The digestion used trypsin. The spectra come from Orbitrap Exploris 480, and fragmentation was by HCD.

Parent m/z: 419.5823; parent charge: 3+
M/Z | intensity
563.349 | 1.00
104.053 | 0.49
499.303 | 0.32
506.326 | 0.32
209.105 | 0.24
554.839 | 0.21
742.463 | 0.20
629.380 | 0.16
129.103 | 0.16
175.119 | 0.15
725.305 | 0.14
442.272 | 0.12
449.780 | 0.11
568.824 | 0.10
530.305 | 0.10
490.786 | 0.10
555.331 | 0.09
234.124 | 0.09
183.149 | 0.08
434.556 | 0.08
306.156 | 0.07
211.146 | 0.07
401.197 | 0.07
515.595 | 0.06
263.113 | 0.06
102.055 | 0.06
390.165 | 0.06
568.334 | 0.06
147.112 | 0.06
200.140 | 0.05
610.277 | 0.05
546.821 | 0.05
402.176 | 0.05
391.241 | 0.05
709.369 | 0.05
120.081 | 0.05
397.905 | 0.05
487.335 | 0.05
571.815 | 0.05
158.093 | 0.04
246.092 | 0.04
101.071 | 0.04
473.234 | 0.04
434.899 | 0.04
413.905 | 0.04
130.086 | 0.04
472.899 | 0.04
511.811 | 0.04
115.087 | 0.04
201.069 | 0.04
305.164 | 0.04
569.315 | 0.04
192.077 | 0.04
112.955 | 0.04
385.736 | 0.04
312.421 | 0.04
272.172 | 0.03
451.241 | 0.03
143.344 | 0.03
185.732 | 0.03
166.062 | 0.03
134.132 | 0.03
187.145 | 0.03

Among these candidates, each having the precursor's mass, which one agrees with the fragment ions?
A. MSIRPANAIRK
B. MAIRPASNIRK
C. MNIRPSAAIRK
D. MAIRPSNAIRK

Selected: C, MNIRPSAAIRK.

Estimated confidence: 0.99
Fragment matches: 147.11 = y1+; 487.34 = y4+; 742.46 = y7+; 449.78 = y8++; 506.33 = y9++; 563.35 = y10++; 246.09 = b2+; 129.10 = y1-H2O+; 130.09 = y1-NH3+; 200.14 = y3-NH3++; 554.84 = y10-NH3++; 413.91 = precursor-NH3+++; 104.05 = imm(M)